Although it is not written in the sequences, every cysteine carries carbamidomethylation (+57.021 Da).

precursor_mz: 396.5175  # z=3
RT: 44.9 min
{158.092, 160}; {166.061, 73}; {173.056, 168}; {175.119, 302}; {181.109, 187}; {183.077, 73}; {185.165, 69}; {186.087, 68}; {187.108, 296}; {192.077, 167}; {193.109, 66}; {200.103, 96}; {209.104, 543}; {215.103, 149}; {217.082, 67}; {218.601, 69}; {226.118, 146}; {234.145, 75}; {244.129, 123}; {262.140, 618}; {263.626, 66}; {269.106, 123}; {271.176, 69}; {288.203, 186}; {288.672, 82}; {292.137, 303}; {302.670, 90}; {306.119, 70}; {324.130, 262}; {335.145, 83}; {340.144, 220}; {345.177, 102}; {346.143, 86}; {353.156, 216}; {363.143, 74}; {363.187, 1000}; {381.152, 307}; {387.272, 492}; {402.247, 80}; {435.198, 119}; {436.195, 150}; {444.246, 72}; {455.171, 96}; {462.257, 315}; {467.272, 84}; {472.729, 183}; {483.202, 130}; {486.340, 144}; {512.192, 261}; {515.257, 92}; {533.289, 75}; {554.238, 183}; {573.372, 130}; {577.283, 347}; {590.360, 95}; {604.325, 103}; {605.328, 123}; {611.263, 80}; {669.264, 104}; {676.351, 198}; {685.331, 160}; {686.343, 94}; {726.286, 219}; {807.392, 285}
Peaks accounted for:
* 262.140 = y2+
* 363.187 = y3+
* 462.257 = y4+
* 577.283 = y5+
* 676.351 = y6+
* 807.392 = y7+
* 472.729 = y8++
* 173.056 = b2+
* 381.152 = b4+
* 512.192 = b5+
* 611.263 = b6+
* 726.286 = b7+
* 244.129 = y2-H2O+
* 345.177 = y3-H2O+
* 444.246 = y4-H2O+
* 363.143 = b4-H2O+
* 353.156 = a4+
* 324.130 = int. DAH
* 340.144 = int. AHM
* 346.143 = int. MVD
* 455.171 = int. DAHM
* 483.202 = int. HMVD
Best match: GDAHMVDVTDK, 0.99
Modifications: none | Formula: C48H78N14O19S | Matched intensity: 48% | Backbone bonds with an ion: 8 of 10 | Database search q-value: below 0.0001 | Source protein: Cyclic pyranopterin monophosphate synthase (moaC, Q5LRH6) | Location: 10-20 | Measured neutral mass: 1186.531 Da
Apparently also in the isolation window: ARTEGTSVVLR [z=3] - y1+ 175.119, y2+ 288.203, y3+ 387.272, y4+ 486.340, b5+ 515.257, y5+ 573.372

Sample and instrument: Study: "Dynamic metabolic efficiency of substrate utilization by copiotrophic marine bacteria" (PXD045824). Organisms in this study: Alteromonas macleodii and Ruegeria pomeroyi DSS-3. The sample: strain: DSS-3; material: cells; medium: acetate. Protease used: trypsin. Spectra were acquired on Orbitrap Fusion.